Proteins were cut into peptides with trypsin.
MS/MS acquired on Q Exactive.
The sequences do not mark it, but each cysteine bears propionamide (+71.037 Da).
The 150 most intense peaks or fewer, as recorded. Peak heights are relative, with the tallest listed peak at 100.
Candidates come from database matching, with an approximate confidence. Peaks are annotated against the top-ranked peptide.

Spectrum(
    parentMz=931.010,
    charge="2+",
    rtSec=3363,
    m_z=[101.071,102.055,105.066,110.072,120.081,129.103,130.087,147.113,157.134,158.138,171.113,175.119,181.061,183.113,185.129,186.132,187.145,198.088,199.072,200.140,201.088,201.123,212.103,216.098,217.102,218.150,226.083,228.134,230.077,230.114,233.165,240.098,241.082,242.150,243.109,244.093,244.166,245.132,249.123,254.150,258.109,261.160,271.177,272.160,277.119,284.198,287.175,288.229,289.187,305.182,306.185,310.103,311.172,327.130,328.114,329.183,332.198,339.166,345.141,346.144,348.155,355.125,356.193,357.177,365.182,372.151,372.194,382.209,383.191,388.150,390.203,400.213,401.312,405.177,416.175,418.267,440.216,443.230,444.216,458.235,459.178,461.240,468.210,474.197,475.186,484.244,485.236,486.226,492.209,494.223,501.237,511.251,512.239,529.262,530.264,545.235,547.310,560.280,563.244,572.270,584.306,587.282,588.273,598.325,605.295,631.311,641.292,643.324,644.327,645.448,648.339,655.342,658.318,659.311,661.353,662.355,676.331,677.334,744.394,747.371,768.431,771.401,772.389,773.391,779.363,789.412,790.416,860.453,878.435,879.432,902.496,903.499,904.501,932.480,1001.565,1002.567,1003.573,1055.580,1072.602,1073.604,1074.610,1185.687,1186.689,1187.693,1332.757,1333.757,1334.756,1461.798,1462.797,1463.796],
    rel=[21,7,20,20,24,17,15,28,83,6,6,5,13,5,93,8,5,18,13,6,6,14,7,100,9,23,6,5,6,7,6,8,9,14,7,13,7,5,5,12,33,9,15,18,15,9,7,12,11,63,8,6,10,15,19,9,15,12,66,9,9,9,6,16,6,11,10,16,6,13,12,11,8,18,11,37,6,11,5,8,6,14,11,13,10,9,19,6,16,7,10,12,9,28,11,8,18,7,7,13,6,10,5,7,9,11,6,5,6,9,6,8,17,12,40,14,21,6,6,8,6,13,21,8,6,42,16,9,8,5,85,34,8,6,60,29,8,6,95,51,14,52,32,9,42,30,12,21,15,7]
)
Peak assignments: 147.113 y1+ +K, 218.150 y2+ +A, 305.182 y3+ +S, 418.267 y4+ +L, 547.310 y5+ +E, 661.353 y6+ +N, 902.496 y8+ +LQ, 1001.565 y9+ +V, 1185.687 y11+ +LA, 1332.757 y12+ +F, 1461.798 y13+ +E, 185.129 b2+ +AL, 272.160 b3+ +S, 529.262 b5+ +QE, 676.331 b6+ +F, 789.412 b7+ +L, 860.453 b8+ +A, 1072.602 b10+ +VL, 129.103 y1-H2O+, 130.087 y1-NH3+, 200.140 y2-H2O+, 201.123 y2-NH3+, 287.175 y3-H2O+, 644.327 y6-NH3+, 254.150 b3-H2O+, 382.209 b4-H2O+, 383.191 b4-NH3+, 511.251 b5-H2O+, 512.239 b5-NH3+, 658.318 b6-H2O+, 659.311 b6-NH3+, 771.401 b7-H2O+, 772.389 b7-NH3+, 1055.580 b10-NH3+, 157.134 a2+, 244.166 a3+, 648.339 a6+, 171.113 internal AV, 198.088 internal SQ-H2O, 216.098 internal SQ, 226.083 internal NE-H2O, 230.114 internal QE-CO, 233.165 internal FL-CO, 240.098 internal QE-H2O, 242.150 internal LQ, 243.109 internal QN, 244.093 internal NE, 249.123 internal EF-CO, 258.109 internal QE, 261.160 internal FL, 277.119 internal EF, 284.198 internal LAV, 311.172 internal LSQ-H2O, 327.130 internal SQE-H2O, 329.183 internal LSQ, 332.198 internal FLA, 339.166 internal NEL-H2O, 345.141 internal SQE, 356.193 internal LQN, 357.177 internal NEL, 372.151 internal QNE, 372.194 internal EFL-H2O, 390.203 internal EFL, 405.177 internal QEF, 461.240 internal EFLA, 485.236 internal LQNE, 492.209 internal SQEF, 101.071 imm. Q, 102.055 imm. E, 120.081 imm. F, 158.138 a2+ 13C, 186.132 b2+ 13C, 217.102 internal SQ 13C, 306.185 y3+ 13C, 346.144 internal SQE 13C, 530.264 b5+ 13C, 662.355 y6+ 13C, 677.334 b6+ 13C, 773.391 b7-NH3+ 13C, 790.416 b7+ 13C, 903.499 y8+ 13C, 904.501 y8+ 13C2, 1002.567 y9+ 13C, 1003.573 y9+ 13C2, 1073.604 b10+ 13C, 1074.610 b10+ 13C2, 1186.689 y11+ 13C, 1187.693 y11+ 13C2, 1333.757 y12+ 13C, 1334.756 y12+ 13C2, 1462.797 y13+ 13C, 1463.796 y13+ 13C2
Leading candidate: ALSQEFLAVLQNELSAK - 99%
PTMs: none
Formula: C83H137N21O27
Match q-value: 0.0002
Precursor neutral mass: 1860.005 Da